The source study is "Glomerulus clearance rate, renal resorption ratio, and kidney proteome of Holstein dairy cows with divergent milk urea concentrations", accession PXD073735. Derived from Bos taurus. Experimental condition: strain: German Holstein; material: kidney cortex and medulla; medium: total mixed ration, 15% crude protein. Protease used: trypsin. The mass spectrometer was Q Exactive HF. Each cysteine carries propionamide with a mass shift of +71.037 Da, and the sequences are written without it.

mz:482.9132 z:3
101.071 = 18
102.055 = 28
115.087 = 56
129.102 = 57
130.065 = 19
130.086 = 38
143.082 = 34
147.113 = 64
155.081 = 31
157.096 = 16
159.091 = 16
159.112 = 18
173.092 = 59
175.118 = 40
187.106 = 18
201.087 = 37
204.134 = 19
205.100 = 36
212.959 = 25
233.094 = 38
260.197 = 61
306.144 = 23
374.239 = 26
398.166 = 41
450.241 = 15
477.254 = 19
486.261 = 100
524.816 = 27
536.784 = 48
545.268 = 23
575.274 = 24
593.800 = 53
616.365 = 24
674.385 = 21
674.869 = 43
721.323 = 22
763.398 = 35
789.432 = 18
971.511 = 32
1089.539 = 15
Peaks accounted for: 175.118 y1 +R | 674.385 y5 | 971.511 y8 +PAE | 486.261 y8++ | 536.784 y9++ +T | 143.082 b2 +AA | 477.254 y8-H2O++ | 593.800 y10-NH3++ | 115.087 a2 | 102.055 imm(E)
Peptide call: AATMTPAEEELKR, probability 90%
Modified residues: none; Monoisotopic mass: 1445.7184 Da; Precursor mass error: -0.5 ppm; Bonds covered: 5 of 12; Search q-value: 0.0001; Observed mass: 1445.718 Da